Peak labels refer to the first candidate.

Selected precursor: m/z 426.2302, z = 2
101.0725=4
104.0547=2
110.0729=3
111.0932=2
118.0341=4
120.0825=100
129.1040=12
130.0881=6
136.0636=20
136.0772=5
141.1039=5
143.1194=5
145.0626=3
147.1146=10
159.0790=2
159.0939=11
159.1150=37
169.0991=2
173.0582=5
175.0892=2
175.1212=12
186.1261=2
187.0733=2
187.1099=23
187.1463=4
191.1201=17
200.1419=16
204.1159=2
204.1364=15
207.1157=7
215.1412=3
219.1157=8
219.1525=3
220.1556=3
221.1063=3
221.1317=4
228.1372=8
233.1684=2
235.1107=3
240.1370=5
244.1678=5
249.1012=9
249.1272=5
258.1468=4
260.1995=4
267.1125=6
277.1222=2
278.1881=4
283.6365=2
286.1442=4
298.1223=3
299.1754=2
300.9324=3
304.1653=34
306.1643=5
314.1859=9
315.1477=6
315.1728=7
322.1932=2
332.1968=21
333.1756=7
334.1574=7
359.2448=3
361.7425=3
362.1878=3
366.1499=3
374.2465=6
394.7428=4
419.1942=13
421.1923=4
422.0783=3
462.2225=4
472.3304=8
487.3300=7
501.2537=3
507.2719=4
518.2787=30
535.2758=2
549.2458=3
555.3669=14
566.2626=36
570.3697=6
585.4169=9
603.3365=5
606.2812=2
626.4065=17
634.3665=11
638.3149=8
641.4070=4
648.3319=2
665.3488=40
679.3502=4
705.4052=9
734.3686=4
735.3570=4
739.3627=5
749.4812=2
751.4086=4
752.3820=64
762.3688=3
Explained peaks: 101.0725 -> imm. Q, 120.0825 -> imm. F, 129.1040 -> y1-H2O, 130.0881 -> y1-NH3, 147.1146 -> y1, 159.0939 -> imm. W, 159.1150 -> a2, 169.0991 -> b2-H2O, 186.1261 -> y2-H2O, 187.1099 -> b2, 204.1364 -> y2, 207.1157 -> int. SF-CO, 235.1107 -> int. SF, 306.1643 -> int. FW-CO, 314.1859 -> y3-H2O, 315.1477 -> int. WQ, 315.1728 -> y3-NH3, 332.1968 -> y3, 333.1756 -> y5^2, 334.1574 -> int. FW, 421.1923 -> int. SFW, 462.2225 -> int. FWQ, 501.2537 -> y4-NH3, 518.2787 -> y4, 665.3488 -> y5, 734.3686 -> y6-H2O, 735.3570 -> y6-NH3, 752.3820 -> y6
Peptide: VSFWQGK
Posterior probability: 99%
Modified residues: none
Theoretical neutral mass: 850.4337 Da
Matched intensity: 50%
Backbone bonds with an ion: 6 of 6
Observed mass: 850.446 Da
Order not fixed by the main ion series: none
Likely co-fragmented peptide: DGLFDER (2+, m/z 426.20): 173.0582 -> b2, 175.1212 -> y1, 286.1442 -> b3, 304.1653 -> y2, 419.1942 -> y3, 566.2626 -> y4, 679.3502 -> y5

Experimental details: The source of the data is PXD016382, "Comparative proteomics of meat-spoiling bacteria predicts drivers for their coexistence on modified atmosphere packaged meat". Digest: trypsin. The spectra come from Q Exactive HF-X, and fragmentation was by HCD.